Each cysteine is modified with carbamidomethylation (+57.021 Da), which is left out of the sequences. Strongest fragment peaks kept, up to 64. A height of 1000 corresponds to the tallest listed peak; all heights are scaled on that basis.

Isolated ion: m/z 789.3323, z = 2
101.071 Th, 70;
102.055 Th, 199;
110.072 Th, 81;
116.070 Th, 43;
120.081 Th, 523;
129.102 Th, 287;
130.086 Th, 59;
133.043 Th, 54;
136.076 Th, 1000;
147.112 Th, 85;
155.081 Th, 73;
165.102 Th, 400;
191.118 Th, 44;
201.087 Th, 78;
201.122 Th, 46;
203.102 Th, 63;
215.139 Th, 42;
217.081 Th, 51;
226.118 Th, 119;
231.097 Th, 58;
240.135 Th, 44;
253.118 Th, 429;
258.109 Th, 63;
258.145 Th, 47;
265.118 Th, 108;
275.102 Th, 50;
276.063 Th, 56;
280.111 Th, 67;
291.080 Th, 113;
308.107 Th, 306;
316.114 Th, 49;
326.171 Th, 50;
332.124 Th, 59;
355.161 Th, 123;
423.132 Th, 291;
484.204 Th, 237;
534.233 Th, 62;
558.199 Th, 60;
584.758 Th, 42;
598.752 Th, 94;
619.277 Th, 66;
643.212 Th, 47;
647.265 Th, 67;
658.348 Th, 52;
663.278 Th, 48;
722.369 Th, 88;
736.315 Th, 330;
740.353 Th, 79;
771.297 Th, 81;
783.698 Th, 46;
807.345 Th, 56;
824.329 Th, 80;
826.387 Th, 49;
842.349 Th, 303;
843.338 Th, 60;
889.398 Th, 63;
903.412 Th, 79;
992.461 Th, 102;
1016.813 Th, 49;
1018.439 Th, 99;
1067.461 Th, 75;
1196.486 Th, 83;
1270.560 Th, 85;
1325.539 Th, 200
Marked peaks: 253.12 [y2], 736.32 [y7], 807.35 [y8], 992.46 [y10], 1270.56 [y12], 308.11 [b2], 423.13 [b3], 643.21 [b5], 842.35 [b7], 1067.46 [b10], 534.23 [b10(2+)], 1196.49 [b11], 598.75 [b11(2+)], 1325.54 [b12], 663.28 [b12(2+)], 824.33 [b7-H2O], 280.11 [a2], 155.08 [int(PG)], 201.09 [int(AE)], 226.12 [int(APG)], 258.11 [int(GAE)], 276.06 [int(CD)], 355.16 [int(PGAE)], 484.20 [int(PGAEE)], 647.27 [int(PGAEEY)], 102.06 [Imm-E], 120.08 [Imm-F], 133.04 [Imm-C(cam)], 136.08 [Imm-Y]
Proposed peptides:
#1 FCDYGKAPGAEEYA - 0.99
Theoretical neutral mass: 1576.6504 Da
Backbone bonds with an ion: 9 of 13
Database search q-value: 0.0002
From protein: 2',3'-cyclic-nucleotide 3'-phosphodiesterase (CNP, P09543)
Location: 256-269
Species: Homo sapiens
Measured neutral mass: 1576.650 Da
Specificity: one end was not made by the enzyme

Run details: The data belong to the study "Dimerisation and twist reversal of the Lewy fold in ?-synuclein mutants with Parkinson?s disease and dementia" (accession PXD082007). Sample organism: Homo sapiens. Experimental condition: material: brain; extract: sarkosyl-insoluble fraction; method: label-free LC-MS/MS, Q Exactive Plus. Proteolytic enzyme: trypsin. Note that fragmentation was by HCD.